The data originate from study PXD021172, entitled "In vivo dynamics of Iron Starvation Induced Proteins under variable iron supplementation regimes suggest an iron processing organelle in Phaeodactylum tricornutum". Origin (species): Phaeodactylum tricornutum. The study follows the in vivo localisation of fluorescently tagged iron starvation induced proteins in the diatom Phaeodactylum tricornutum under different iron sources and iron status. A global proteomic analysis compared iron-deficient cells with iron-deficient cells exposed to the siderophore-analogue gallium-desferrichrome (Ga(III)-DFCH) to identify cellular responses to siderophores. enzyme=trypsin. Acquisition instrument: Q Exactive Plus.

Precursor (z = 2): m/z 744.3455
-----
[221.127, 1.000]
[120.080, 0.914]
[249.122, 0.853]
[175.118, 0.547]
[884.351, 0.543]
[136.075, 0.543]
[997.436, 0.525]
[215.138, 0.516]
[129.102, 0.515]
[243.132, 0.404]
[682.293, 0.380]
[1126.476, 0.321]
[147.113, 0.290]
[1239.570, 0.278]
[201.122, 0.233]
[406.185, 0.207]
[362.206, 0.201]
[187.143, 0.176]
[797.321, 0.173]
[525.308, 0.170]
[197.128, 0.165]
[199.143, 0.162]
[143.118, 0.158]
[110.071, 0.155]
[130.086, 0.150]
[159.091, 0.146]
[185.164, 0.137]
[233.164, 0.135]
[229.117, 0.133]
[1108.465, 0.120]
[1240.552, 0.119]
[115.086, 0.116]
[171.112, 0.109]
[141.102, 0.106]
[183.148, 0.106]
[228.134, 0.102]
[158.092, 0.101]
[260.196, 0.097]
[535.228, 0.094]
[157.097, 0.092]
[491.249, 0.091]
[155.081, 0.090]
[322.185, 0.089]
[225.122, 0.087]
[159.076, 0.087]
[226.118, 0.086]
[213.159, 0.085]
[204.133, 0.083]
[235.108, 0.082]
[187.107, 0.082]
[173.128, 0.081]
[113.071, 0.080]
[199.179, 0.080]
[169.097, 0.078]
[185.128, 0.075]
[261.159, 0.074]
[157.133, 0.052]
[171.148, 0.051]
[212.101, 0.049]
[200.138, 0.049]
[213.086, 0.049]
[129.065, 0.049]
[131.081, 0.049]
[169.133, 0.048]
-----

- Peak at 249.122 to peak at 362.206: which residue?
  Between the peaks lies a gap of 113.084, matching leucine or isoleucine (L/I), for which the residue mass is 113.084.

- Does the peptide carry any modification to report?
  Yes; carbamidomethylation on C11.

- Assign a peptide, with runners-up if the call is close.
  TFLELSDFEAC[+57.0215]R (prob. 0.99)

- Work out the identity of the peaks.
  a2 221.127; imm F 120.080; b2 249.122; y1 175.118; y7 884.351; y8 997.436; internal LE-28 215.138; internal LE 243.132; y5 682.293; y9 1126.476; y10 1239.570; internal LS 201.122; y3 406.185; b3 362.206; y6 797.321; internal FL-28 233.164; y9-18 1108.465; y1-17 158.092; y4 535.228; b4 491.249; internal LE-18 225.122; internal LS-28 173.128; internal FL 261.159